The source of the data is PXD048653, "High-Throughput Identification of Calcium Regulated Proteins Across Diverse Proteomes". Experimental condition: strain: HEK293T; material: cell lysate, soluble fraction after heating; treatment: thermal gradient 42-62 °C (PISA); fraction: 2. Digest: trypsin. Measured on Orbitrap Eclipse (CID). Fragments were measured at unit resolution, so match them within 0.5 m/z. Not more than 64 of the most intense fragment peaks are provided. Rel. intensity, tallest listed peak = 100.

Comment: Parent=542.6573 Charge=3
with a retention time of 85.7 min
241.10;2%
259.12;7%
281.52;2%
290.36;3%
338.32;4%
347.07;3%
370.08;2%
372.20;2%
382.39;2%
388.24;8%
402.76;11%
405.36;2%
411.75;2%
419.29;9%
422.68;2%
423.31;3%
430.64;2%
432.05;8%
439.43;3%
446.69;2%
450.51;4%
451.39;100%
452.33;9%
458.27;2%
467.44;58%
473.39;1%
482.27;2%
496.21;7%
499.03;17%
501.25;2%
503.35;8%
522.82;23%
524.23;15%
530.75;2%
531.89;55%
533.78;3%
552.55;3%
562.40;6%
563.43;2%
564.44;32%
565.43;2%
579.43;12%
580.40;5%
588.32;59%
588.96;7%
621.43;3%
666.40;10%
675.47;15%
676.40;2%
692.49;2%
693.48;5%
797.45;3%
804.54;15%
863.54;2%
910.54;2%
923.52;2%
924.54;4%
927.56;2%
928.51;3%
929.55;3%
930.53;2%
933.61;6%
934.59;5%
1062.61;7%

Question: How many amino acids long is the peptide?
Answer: Its length is 9 residues.

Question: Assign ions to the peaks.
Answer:
451.39 → y1+ +K[+304.2071]
564.44 → y2+ +L
693.48 → y3+ +E
411.75 → y4++ +E
562.40 → b3+ +[+304.2071]-ASV
675.47 → b4+ +L
804.54 → b5+ +E
933.61 → b6+ +E
467.44 → b6++
1062.61 → b7+ +E
531.89 → b7++
588.32 → b8++ +L
458.27 → b6-H2O++
522.82 → b7-H2O++
579.43 → b8-H2O++
402.76 → b5++ or y4-H2O++
452.33 → y1+ isotope
563.43 → b3+ isotope
565.43 → y2+ isotope
676.40 → b4+ isotope

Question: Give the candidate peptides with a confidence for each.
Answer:
1. [+304.2071]-ASVLEEELK[+304.2071], 0.99

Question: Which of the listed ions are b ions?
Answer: b3, b4, b5, b6, b7 and b8.

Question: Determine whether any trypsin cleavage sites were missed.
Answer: Missed sites: 0.